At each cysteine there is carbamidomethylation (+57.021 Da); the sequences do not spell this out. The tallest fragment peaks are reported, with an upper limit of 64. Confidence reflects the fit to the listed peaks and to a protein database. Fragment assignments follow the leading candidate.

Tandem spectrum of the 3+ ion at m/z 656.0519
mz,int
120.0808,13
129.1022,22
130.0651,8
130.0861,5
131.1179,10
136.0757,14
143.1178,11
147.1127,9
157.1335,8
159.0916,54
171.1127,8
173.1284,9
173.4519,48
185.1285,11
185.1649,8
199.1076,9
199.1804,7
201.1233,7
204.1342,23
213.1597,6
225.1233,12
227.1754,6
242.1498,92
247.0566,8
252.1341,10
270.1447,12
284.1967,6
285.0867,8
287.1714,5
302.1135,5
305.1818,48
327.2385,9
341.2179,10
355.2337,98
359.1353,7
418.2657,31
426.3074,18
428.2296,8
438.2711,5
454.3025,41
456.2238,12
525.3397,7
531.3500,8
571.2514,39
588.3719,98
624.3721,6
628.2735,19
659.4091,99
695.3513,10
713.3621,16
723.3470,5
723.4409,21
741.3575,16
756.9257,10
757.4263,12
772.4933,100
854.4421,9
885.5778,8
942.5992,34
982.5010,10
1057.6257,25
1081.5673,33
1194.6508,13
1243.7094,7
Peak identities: 147.1127 -> y1; 204.1342 -> y2; 305.1818 -> y3; 418.2657 -> y4; 531.3500 -> y5; 588.3719 -> y6; 659.4091 -> y7; 772.4933 -> y8; 885.5778 -> y9; 942.5992 -> y10; 1057.6257 -> y11; 1243.7094 -> y12; 756.9257 -> y15^2+; 242.1498 -> b2; 355.2337 -> b3; 454.3025 -> b4; 723.4409 -> b7; 1081.5673 -> b10; 1194.6508 -> b11; 129.1022 -> y1-18; 130.0861 -> y1-17; 287.1714 -> y3-18; 201.1233 -> y4-17^2+; 225.1233 -> b2-17; 327.2385 -> a3; 426.3074 -> a4; 143.1178 -> int(GI-28); 157.1335 -> int(IA-28); 171.1127 -> int(GI); 185.1285 -> int(IA); 185.1649 -> int(LV-28); 199.1076 -> int(PT); 199.1804 -> int(II-28); 213.1597 -> int(LV); 227.1754 -> int(II); 252.1341 -> int(PTA-18); 270.1447 -> int(PTA); 284.1967 -> int(GII); 302.1135 -> int(WD); 341.2179 -> int(QLV); 359.1353 -> int(WDG); 438.2711 -> int(QLVP); 456.2238 -> int(PTAW); 571.2514 -> int(PTAWD); 628.2735 -> int(PTAWDG); 159.0916 -> imm(W); 757.4263 -> y15^2+ M+1
Interpretation: LQLVPTAWDGIIAGLLTGK - 99%
Monoisotopic mass: 1965.1299 Da
Observed mass: 1965.134 Da
Residues whose order the peaks leave open: L1-Q2, P5-A7

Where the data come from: Species in the dataset: Sulfurospirillum multivorans and Sulfurospirillum cavolei NBRC 109482. Recorded for this sample: material: cells; extract: crude extract, short SDS gel cleanup. Digest: trypsin. The spectra come from Orbitrap Fusion, and fragmentation was by HCD.